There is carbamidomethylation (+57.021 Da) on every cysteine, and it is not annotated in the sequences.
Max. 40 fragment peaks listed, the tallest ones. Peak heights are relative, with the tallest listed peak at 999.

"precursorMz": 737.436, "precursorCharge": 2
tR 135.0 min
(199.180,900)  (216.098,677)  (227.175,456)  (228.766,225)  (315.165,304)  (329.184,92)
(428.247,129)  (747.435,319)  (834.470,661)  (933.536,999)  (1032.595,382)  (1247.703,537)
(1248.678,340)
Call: IISQVVSSITASLR [0.90]
Theoretical neutral mass: 1472.8562 Da | Share of listed intensity explained: 91% | Measured neutral mass: 1472.857 Da | Order taken from the database: S3-Q4, S8-R14
Fragment ions: 199.180 = a2, 216.098 = internal-SQ, 227.175 = b2, 315.165 = internal-SQV, 329.184 = internal-ISQ, 428.247 = internal-ISQV, 747.435 = y7, 834.470 = y8, 933.536 = y9, 1032.595 = y10, 1247.703 = y12

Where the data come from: Species sampled: Caenorhabditis elegans. Recorded for this sample: material: whole animals, neuronal proteins labelled by TurboID; genotype: pkc-1(nj3) loss of function; pan-neuronal TurboID; time: young adult; extract: streptavidin-enriched proteins, total peptides. Protease used: trypsin. The mass spectrometer used was Q Exactive HF, with HCD as the fragmentation method.